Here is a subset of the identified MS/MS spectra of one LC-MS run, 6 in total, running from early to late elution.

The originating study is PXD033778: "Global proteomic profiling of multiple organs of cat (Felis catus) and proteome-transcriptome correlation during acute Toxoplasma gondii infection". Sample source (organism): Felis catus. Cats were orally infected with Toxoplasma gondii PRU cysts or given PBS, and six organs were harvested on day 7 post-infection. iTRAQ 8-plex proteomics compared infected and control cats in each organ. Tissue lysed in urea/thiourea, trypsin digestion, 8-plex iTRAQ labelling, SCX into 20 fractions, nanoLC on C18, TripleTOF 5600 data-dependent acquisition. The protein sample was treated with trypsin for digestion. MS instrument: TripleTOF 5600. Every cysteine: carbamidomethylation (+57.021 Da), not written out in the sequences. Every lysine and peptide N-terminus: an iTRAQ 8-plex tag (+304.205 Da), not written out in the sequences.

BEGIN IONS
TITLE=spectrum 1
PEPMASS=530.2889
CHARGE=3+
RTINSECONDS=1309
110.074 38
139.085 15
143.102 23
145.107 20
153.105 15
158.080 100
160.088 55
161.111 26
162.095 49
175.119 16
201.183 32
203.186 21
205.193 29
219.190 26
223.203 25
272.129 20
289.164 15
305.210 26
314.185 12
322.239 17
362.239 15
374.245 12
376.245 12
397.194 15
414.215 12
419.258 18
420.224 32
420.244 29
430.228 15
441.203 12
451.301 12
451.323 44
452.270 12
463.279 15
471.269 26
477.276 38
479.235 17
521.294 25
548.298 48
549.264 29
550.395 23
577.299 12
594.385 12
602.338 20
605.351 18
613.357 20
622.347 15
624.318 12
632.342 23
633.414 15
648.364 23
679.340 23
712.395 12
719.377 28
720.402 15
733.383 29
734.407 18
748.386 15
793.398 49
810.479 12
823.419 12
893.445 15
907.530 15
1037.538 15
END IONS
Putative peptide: NEMNVM(ox)VK
Assignment confidence: fairly high, 90%
Fragment assignments: 419.26 = b1, 451.32 = y1, 521.29 = y6++, 548.30 = b2, 550.40 = y2, 577.30 = y7-NH3++, 679.34 = b3, 793.40 = b4

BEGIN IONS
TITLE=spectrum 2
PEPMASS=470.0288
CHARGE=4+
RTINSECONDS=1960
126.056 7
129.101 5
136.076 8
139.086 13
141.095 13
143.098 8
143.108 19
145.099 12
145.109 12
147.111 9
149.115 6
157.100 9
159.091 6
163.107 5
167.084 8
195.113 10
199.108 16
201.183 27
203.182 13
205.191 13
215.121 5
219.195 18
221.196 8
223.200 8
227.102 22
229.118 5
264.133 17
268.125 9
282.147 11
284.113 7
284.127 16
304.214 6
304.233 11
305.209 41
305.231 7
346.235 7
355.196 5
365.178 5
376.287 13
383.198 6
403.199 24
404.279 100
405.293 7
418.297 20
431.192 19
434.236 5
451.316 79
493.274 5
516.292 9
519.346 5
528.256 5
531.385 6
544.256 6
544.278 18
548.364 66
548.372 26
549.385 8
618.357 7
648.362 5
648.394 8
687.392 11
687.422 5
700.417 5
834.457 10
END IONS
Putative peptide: VPEGFIPPSTPK
Assignment confidence: fairly high, 90%
Fragment assignments: 305.21 = cleaved tag, 376.29 = a1, 404.28 = b1, 431.19 = internal-PEGF, 451.32 = y1, 548.37 = y2, 687.39 = b4, 834.46 = b5

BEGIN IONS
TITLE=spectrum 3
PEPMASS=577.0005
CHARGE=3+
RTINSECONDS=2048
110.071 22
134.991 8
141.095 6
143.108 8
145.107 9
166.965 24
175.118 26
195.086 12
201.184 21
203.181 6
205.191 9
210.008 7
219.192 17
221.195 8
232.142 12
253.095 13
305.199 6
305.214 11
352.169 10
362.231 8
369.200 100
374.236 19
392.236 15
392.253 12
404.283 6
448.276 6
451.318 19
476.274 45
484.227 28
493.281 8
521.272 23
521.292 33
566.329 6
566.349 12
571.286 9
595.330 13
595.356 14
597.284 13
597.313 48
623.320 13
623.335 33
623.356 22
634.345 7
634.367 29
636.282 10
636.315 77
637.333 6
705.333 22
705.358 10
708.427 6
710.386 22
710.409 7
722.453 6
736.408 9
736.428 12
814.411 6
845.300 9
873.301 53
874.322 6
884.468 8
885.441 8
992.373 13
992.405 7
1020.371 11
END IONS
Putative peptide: GNFILSAGVDK
Assignment confidence: fairly high, 90%
Fragment assignments: 362.23 = b1, 448.28 = a2, 451.32 = y1, 476.27 = b2, 566.35 = y2, 595.36 = a3, 623.34 = b3, 708.43 = a4, 736.43 = b4

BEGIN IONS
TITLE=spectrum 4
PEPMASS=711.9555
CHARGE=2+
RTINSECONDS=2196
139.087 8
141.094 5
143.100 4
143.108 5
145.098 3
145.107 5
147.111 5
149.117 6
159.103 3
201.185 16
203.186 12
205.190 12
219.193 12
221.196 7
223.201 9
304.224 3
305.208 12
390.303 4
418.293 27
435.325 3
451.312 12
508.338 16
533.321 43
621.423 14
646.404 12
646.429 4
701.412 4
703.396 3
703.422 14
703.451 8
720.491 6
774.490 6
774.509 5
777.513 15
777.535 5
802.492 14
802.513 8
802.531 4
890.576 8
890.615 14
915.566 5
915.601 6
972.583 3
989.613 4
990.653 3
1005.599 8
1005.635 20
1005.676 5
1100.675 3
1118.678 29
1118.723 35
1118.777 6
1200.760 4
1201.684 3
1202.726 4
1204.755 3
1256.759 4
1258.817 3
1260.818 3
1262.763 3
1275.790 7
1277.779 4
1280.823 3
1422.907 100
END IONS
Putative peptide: IDLGVLGK
Assignment confidence: high, 99%
Fragment assignments: 305.21 = cleaved tag, 390.30 = a1, 418.29 = b1, 451.31 = y1, 508.34 = y2, 533.32 = b2, 621.42 = y3, 646.40 = b3, 703.42 = b4, 703.45 = precursor-NH3++, 720.49 = y4, 777.51 = y5, 802.49 = b5, 890.62 = y6, 915.57 = b6, 1005.64 = y7, 1422.91 = precursor

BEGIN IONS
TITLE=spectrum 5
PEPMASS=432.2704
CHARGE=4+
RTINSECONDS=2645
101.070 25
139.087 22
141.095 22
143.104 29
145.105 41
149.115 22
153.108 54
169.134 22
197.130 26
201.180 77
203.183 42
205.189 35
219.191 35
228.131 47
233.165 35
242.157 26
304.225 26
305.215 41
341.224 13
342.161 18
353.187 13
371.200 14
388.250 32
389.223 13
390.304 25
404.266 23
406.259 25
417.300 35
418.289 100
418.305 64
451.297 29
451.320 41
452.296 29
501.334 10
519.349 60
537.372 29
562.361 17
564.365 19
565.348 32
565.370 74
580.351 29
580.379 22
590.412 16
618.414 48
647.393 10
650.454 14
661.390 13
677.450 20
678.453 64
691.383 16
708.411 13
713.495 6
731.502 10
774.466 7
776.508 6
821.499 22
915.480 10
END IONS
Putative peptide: LFLVQLQEK
Assignment confidence: high, 99%
Fragment assignments: 101.07 = imm(Q), 390.30 = a1, 418.29 = b1, 451.32 = y1, 537.37 = a2, 562.36 = y2-H2O, 565.37 = b2, 580.35 = y2, 650.45 = a3, 678.45 = b3, 691.38 = y3-NH3, 708.41 = y3, 821.50 = y4

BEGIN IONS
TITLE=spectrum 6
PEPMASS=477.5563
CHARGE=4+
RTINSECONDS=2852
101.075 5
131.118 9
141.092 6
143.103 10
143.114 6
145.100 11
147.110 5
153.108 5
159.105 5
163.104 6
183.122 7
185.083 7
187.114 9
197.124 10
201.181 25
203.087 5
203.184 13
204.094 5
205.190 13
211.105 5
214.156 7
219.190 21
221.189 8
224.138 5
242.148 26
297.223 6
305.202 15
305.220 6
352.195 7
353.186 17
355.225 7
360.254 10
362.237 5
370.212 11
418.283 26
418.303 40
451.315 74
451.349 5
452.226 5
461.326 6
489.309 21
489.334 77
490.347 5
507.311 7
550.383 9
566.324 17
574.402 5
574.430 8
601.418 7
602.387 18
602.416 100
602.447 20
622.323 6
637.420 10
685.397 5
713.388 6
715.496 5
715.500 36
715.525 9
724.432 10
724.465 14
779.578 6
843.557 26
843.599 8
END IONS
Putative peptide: LALIQLQVSSVK
Assignment confidence: high, 99%
Fragment assignments: 214.16 = internal-IQ-CO, 242.15 = internal-IQ, 418.30 = b1, 451.32 = y1, 489.33 = b2, 550.38 = y2, 574.43 = a3, 602.42 = b3, 637.42 = y3, 715.50 = b4, 724.47 = y4, 843.56 = b5